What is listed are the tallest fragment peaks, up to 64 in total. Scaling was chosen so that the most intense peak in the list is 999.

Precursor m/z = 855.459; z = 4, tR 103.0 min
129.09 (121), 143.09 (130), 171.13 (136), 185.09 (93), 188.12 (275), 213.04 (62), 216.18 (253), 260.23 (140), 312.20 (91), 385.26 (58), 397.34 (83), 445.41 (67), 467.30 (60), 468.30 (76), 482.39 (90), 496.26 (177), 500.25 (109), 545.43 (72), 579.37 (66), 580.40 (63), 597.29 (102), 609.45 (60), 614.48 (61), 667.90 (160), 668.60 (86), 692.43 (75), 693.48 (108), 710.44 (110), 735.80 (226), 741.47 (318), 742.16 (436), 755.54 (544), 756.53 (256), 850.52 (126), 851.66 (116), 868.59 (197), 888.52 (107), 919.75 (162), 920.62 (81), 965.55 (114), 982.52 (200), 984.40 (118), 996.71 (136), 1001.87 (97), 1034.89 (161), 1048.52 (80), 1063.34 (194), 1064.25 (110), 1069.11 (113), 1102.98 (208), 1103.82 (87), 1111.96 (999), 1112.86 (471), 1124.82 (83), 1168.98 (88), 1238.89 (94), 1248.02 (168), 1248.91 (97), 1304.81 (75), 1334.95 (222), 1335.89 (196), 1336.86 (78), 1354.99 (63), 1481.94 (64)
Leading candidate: NTPSPDVTLGTNPGTEDIQFPIQKIPLGLDLK (confident)
Chemical formula: C153H248N38O50
Calculated monoisotopic mass: 3417.8032 Da
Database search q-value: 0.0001
Protein: SURP and G-patch domain-containing protein 2 (SUGP2, Q8IX01)
Species: Homo sapiens
Precursor neutral mass: 3417.807 Da
Assignments:
y1-H2O 129.09
a2 or y3^2 188.12
b2 216.18
y2 260.23
y5 545.43
y13^2 or y20^3 741.47
y7 755.54
y7+i 756.53
y8-H2O 850.52
y8 868.59
y16^2 919.75
b10-NH3 965.55
b10 982.52
y17^2 984.40
y9 996.71
y18^2 1034.89
y19^2 1063.34
y20^2 1111.96
y10 1124.82
y21^2 1168.98
y23-H2O^2 1238.89
y23^2 1248.02
y12 1334.95
y12+i 1335.89
y25^2 1354.99
y13 1481.94

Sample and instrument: The sample analysed here came from Homo sapiens. Conditions of this sample: strain: HEK293T; material: cells; extract: GFP-Trap immunoprecipitate, on-bead tryptic digest. The protease used was trypsin. Fragmentation: HCD; instrument: Orbitrap Fusion. Fragments were measured at unit resolution, so match them within 0.5 m/z.